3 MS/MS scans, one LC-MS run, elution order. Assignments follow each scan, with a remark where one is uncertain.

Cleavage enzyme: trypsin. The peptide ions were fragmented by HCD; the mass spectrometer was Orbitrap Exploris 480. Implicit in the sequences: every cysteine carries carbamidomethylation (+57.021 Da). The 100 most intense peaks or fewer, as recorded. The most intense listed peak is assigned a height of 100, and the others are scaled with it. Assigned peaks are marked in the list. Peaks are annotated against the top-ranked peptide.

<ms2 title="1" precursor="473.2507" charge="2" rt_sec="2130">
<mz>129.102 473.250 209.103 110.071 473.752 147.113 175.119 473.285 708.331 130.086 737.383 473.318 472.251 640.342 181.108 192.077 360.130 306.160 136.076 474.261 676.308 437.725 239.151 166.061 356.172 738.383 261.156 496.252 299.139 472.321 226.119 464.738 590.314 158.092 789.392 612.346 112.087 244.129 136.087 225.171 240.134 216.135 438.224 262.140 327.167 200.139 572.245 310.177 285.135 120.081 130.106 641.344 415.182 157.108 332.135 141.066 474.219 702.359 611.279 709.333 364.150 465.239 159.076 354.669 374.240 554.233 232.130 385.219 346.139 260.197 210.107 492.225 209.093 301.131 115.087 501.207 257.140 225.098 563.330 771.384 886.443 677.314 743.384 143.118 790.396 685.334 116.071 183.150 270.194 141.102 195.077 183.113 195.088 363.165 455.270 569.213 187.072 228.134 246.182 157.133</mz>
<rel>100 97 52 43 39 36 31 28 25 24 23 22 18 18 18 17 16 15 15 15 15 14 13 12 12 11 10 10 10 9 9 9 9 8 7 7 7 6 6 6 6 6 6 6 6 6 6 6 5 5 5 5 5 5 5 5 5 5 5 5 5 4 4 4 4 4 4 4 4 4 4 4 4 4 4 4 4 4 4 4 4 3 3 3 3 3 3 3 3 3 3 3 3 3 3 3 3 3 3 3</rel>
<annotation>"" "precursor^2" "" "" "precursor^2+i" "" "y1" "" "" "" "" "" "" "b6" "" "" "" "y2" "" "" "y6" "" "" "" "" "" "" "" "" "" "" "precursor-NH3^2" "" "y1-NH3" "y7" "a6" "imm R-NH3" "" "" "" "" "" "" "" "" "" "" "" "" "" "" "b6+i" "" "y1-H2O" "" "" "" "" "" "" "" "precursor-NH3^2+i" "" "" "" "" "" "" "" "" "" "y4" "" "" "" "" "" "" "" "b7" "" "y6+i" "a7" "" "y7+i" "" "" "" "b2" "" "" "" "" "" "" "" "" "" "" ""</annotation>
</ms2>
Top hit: RLPSGEMR (leaning, 75%)

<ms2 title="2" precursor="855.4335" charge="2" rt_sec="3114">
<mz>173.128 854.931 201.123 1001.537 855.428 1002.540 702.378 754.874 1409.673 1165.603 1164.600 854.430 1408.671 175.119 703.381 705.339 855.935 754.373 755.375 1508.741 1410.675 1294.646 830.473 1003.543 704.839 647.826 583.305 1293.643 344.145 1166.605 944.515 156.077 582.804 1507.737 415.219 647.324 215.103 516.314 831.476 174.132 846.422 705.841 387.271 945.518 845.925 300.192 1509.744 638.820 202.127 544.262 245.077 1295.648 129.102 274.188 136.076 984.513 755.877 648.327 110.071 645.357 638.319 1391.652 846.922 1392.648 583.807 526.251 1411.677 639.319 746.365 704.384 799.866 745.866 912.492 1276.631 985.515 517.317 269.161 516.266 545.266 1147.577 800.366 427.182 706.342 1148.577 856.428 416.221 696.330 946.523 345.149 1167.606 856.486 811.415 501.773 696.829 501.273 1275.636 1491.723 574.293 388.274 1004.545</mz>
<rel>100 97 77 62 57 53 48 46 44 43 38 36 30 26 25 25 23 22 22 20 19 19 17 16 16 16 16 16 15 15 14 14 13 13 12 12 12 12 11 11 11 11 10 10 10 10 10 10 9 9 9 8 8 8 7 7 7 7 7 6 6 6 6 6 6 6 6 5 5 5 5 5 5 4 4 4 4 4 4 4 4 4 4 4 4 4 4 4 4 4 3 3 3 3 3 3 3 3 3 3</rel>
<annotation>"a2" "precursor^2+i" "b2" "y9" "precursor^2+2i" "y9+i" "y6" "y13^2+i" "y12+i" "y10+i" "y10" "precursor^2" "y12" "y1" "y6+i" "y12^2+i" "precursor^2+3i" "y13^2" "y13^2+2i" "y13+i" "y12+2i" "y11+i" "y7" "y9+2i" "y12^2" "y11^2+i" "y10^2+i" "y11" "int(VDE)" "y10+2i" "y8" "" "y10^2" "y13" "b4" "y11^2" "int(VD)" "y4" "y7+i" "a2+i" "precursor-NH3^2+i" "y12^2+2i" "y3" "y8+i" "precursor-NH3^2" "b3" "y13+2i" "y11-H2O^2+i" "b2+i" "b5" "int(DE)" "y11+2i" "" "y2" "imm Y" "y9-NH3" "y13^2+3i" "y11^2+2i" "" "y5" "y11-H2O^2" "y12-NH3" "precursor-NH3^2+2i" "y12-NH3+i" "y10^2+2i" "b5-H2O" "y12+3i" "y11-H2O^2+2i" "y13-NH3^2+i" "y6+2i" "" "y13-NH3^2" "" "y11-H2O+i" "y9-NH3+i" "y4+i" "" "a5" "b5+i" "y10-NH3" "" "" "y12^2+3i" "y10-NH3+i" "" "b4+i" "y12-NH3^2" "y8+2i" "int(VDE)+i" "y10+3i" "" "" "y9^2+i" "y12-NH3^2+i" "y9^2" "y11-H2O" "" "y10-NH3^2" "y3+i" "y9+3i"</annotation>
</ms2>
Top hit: SIVDEYGNKGEEIVR selected as M+2 (confident, 99%)
Order not shown by the fragments: S1-I2

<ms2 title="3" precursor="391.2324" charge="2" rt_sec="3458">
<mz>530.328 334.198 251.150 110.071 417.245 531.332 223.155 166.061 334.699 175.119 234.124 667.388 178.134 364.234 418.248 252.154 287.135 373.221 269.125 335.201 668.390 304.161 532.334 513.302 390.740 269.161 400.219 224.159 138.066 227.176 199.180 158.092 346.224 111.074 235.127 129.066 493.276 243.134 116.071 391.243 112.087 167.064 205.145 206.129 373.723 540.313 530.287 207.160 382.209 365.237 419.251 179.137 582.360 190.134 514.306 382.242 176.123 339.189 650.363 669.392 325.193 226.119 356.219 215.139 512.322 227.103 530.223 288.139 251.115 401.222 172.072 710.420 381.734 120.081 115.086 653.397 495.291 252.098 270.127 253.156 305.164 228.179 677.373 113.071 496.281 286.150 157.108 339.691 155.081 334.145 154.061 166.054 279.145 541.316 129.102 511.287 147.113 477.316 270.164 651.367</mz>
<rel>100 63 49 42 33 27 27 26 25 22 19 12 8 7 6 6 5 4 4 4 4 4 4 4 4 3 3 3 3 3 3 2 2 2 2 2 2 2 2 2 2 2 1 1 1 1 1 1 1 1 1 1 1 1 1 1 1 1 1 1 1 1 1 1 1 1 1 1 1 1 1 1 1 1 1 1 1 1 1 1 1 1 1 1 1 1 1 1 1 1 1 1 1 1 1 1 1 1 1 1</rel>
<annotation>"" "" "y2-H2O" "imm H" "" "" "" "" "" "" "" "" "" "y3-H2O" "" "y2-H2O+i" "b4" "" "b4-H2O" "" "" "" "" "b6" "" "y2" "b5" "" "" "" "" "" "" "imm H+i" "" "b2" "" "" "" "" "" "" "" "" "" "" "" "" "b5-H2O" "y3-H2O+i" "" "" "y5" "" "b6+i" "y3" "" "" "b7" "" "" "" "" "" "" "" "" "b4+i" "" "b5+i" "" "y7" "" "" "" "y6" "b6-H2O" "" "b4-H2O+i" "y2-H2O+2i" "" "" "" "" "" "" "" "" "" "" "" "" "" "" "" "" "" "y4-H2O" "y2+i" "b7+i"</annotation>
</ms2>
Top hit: AGASIIHL (leaning, 80%)